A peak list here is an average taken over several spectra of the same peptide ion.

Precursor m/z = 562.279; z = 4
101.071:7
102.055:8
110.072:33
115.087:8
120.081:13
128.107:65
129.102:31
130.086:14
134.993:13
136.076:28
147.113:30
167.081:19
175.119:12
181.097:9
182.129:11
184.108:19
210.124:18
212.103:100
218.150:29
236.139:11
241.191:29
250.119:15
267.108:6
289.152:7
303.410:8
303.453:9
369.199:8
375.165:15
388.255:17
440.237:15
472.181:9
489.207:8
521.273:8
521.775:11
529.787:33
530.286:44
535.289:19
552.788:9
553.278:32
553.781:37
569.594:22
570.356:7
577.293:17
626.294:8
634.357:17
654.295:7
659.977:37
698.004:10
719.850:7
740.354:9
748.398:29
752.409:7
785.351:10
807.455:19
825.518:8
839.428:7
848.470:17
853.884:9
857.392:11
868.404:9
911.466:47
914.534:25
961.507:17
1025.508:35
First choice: LLTGIH(ac)NEDTIEQYHAHGR
Certainty: high
Mods: acetylation on H6
Matched intensity: 22%
Protein match: Argininosuccinate synthase (argG, P0A6E4)
Taxon: Escherichia coli
Order not fixed by the main ion series: L1-H6, N7-E12, H17-G18
Interpreted peaks: Imm-Q 101.07, Imm-E 102.06, Imm-H 110.07, Imm-Y 136.08, y(1) 175.12, y(4)-NH3(2+) 212.10, y(5)(2+) 289.15, y(3) 369.20, y(4) 440.24, y(5) 577.29, y(6) 740.35, y(13)(2+) 785.35, y(7) 868.40

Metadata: The sample originates from Escherichia coli. Note that fragmentation was by HCD.